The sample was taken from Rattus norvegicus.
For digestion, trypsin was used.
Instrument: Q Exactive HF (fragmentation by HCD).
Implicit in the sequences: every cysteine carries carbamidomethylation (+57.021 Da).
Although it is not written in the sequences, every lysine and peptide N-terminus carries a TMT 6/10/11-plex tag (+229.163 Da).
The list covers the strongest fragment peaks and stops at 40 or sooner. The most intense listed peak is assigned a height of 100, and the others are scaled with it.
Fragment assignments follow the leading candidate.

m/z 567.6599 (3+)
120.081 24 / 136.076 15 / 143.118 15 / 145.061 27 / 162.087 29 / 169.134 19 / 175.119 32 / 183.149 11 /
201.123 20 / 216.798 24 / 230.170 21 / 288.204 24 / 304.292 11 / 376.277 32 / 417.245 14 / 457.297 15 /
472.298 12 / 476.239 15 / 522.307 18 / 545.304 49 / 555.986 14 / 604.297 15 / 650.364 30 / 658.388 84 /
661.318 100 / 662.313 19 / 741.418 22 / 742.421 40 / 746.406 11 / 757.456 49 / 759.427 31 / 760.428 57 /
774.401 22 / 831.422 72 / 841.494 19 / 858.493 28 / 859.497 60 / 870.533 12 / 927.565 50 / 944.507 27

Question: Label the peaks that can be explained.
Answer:
ion	m/z
y1	175.119
y2	288.204
y3	417.245
y4	545.304
y5	658.388
y6	757.456
y7	870.533
y8	927.565
b2	476.239
b3	604.297
b4	661.318
b5	774.401
b6	831.422
b7	944.507
a5	746.406
whole tag	230.170

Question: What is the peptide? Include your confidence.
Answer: MDQGIGLVLQELR (secure, 99%)

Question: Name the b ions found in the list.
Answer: b2, b3, b4, b5, b6 and b7.

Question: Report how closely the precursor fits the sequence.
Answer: The calculated m/z comes out at 567.6571, for an error of +5.0 ppm.

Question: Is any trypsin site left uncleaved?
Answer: Zero.

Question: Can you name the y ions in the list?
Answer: y1, y2, y3, y4, y5, y6, y7 and y8.